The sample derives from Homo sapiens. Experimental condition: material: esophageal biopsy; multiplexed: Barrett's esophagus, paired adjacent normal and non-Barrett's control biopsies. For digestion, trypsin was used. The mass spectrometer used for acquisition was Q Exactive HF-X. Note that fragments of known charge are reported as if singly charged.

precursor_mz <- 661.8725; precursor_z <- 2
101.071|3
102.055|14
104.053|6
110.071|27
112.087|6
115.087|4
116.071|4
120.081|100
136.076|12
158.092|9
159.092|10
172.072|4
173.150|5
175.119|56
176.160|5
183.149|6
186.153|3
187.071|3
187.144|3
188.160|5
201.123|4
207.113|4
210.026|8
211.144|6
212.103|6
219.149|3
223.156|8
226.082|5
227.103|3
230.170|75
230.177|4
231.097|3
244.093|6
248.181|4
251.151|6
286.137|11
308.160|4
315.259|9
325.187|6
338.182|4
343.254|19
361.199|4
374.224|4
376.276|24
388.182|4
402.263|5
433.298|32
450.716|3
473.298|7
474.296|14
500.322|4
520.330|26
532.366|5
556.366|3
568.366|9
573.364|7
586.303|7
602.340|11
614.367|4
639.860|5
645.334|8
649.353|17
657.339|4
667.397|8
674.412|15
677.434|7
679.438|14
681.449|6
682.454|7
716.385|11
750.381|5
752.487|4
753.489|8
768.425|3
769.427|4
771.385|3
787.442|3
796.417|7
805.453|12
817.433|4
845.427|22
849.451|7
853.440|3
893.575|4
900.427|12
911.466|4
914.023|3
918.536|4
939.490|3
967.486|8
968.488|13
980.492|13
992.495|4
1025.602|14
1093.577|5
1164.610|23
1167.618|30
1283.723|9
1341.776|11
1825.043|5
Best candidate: (+229.16)-LMVTMLTER
Posterior probability: 0.99
Monoisotopic mass: 1321.7301 Da
Error: +0.3 ppm
Explained intensity: 28%
Bond coverage: 7 of 8
Measured neutral mass: 1321.730 Da
Residues the ladder does not order: T7-E8
Fragment assignments: 175.119 -> y1 | 750.381 -> y6 | 849.451 -> y7 | 980.492 -> y8 | 343.254 -> b1 | 474.296 -> b2 | 573.364 -> b3 | 674.412 -> b4 | 805.453 -> b5 | 918.536 -> b6 | 158.092 -> y1-NH3 | 388.182 -> y3-NH3 | 787.442 -> b5-H2O | 315.259 -> a1 | 102.055 -> imm E | 104.053 -> imm M | 112.087 -> imm R-NH3 | 230.170 -> tag ion